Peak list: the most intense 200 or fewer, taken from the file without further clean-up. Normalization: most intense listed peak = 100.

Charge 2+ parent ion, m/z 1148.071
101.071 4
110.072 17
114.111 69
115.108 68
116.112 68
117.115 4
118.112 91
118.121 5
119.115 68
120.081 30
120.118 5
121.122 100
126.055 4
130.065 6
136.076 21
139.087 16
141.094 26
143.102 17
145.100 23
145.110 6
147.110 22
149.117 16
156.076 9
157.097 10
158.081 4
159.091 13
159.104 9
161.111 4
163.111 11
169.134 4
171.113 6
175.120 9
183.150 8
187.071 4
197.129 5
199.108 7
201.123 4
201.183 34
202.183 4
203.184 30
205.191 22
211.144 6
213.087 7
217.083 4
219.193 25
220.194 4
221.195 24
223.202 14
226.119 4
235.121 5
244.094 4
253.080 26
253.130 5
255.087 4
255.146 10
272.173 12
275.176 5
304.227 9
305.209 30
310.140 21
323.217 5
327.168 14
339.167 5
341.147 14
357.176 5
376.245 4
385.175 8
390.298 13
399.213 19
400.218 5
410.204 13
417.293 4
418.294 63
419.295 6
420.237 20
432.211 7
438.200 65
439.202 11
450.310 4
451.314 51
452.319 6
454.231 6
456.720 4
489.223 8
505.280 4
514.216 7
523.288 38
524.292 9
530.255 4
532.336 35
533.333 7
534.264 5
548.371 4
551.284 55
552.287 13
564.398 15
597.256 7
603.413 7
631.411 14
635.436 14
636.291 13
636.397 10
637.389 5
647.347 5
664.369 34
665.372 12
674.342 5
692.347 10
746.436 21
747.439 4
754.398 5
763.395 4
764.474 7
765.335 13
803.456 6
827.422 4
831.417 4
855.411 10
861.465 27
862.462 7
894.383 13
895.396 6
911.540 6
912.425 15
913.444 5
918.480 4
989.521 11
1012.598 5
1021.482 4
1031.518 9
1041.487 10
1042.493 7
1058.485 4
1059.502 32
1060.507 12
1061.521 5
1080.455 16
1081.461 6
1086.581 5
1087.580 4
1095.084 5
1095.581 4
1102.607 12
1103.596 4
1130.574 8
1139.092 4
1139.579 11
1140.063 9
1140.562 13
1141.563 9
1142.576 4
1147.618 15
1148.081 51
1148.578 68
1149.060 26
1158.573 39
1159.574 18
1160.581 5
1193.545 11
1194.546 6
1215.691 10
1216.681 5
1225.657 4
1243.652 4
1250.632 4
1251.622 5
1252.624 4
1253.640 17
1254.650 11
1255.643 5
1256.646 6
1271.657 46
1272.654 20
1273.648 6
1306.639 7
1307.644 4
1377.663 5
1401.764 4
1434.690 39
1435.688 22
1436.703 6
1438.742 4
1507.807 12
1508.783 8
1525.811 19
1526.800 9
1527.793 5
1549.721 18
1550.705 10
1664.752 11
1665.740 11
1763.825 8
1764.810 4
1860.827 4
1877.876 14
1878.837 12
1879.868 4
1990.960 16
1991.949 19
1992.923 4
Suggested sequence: [iTRAQ8plex]-LNVN[Deamidated]DGALLWEEFGC[Carbamidomethyl]PR, probability 99%
PTMs: an iTRAQ 8-plex tag on the N-terminus, deamidation on N4 and carbamidomethylation on C15
Formula: C95[13C]7H155N26[15N]O31S
Bond coverage: 16 of 16
Source protein: Chitinase 1 (C7M84_004890, A0A3R7MAG0)
Protein positions: 268-284
Organism: Penaeus vannamei
Residues the ladder does not order: none
Labelled peaks: tag reporter at 121.12 | tag reporter at 118.11 | tag reporter at 114.11 | tag reporter at 119.12 | tag reporter at 115.11 | tag reporter at 116.11 | precursor++ M+1 at 1148.58 | b1 at 418.29 | precursor++ at 1148.08 | y12 at 1434.69 | b2 at 532.34 | b5 at 861.47 | y12 M+1 at 1435.69 | b4 at 746.44 | y13 at 1549.72 | y8 at 1080.46 | b3 at 631.41 | y16 at 1877.88 | y7 at 894.38 | y6 at 765.34 | y5 at 636.29 | a1 at 390.30 | imm W at 159.09 | b8 at 1102.61 | y2 at 272.17 | y9 at 1193.55 | b7 at 989.52 | precursor-NH3++ at 1139.58 | y14 at 1664.75 | y2-NH3 at 255.15 | b9 at 1215.69 | y1 at 175.12 | y4 at 489.22 | y15 at 1763.83 | b5 M+1 at 862.46 | y10 at 1306.64 | a3 at 603.41 | y3 at 432.21 | y8 M+1 at 1081.46 | y12 M+2 at 1436.70 | b1 M+1 at 419.30 | y9 M+1 at 1194.55 | tag reporter at 120.12 | int(DGAL) at 357.18 | y11 at 1377.66 | tag reporter at 118.12 | int(DGA) at 244.09 | tag reporter at 117.12 | precursor-H2O++ at 1139.09 | y16-NH3 at 1860.83 | b6 at 918.48 | b4 M+1 at 747.44 | b10 at 1401.76 | y10 M+1 at 1307.64

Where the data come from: The sample is from Penaeus vannamei. Sample conditions: material: hepatopancreas; treatment: white spot syndrome virus infection; time: 12 h post infection. Proteolysis: trypsin. Mass spectrometer used: Q Exactive HF.